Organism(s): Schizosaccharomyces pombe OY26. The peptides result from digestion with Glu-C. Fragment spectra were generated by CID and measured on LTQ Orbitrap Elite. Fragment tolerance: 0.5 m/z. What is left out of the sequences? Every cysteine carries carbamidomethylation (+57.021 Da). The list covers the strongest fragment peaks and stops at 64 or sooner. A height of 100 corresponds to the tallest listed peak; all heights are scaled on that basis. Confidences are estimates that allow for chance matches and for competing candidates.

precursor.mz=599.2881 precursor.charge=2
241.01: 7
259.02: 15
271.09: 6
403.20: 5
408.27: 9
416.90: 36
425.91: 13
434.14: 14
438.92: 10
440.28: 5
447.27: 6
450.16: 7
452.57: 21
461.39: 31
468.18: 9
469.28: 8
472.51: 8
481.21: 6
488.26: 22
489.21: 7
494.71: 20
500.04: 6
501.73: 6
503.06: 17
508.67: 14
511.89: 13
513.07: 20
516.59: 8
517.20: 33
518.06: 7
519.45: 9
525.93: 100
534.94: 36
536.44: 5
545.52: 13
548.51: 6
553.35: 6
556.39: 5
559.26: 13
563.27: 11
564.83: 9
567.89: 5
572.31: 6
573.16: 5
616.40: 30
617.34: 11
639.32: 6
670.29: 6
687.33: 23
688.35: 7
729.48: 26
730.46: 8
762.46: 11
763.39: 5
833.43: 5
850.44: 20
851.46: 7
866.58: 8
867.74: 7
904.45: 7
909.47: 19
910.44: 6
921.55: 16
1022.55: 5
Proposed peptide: CKNRKYAEE - confident
Modified residues: only the fixed ones
Molecular formula: C49H80N16O17S
Calculated mass: 1196.5608 Da
Backbone bonds with an ion: 8 of 8
Organism: Schizosaccharomyces pombe
Observed mass: 1196.562 Da
Fragment assignments:
y2-H2O: 259.02
b2-H2O: 271.09
b3: 403.20
b6-H2O++: 416.90
b6++: 425.91
b7++: 461.39
y8++: 519.45
b8++: 525.93
b4: 559.26
y5: 639.32
b5-NH3: 670.29
b5: 687.33
b5 isotope: 688.35
b6-NH3: 833.43
b6: 850.44
b6 isotope: 851.46
b7-NH3: 904.45
y7: 909.47
y7 isotope: 910.44
b7: 921.55
a8: 1022.55